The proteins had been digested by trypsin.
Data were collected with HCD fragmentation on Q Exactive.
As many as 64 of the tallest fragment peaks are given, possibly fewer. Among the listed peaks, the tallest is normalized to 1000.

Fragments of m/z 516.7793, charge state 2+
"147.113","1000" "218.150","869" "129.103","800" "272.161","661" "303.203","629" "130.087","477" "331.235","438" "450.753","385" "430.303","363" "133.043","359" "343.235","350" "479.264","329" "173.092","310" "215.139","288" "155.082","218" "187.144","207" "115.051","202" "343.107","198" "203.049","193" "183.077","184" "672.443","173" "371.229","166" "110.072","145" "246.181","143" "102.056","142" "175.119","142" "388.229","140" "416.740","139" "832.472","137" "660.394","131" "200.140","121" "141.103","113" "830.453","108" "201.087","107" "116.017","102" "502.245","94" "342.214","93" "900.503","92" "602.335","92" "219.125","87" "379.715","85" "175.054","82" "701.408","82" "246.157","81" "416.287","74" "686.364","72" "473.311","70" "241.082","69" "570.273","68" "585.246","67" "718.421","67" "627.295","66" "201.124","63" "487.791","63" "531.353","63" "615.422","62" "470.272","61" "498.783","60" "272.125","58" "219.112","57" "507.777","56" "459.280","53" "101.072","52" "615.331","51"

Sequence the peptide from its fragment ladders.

Precursor neutral mass is 1031.544 Da (m/z 516.7793, charge state 2+).

In the y series, reading runs from the C-terminus and begins at water plus a proton (19.018):
y1 147.113: +128.095 = K
y2 218.150: +71.037 = A
y3 331.235: +113.085 = L/I
y4 430.303: +99.068 = V
y? 672.443: +242.140 = tentatively E + L/I, or K + N, order unknown
y? 832.472: +160.029 = C(+57.02)
Intact peptide (MH+) less the final y ion: 200.08 = tentatively A + E, order unknown

That gives (200.08 Da)C[+57.0215](242.140 Da)VLAK; these steps do not settle the rest. Any L could be I.

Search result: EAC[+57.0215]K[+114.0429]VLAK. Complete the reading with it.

EA weighs 200.080, for the gap of 200.08.
K[+114.0429] weighs 242.138, for the gap of 242.140.
The peptide's calculated mass is 1031.543 Da.

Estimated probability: 99%
Assigned peaks: 102.06 a1, 129.10 y1-H2O, 130.09 y1-NH3, 133.04 C(cam) immonium, 147.11 y1, 173.09 a2, 183.08 b2-H2O, 200.14 y2-H2O, 201.09 b2, 201.12 y2-NH3, 218.15 y2, 331.24 y3, 343.11 b3-H2O, 416.74 y6 2+, 430.30 y4, 502.25 int(C[+57.0215]K[+114.0429]V), 507.78 prec-H2O 2+, 585.25 b4-H2O, 615.33 int(C[+57.0215]K[+114.0429]VL), 672.44 y5, 832.47 y6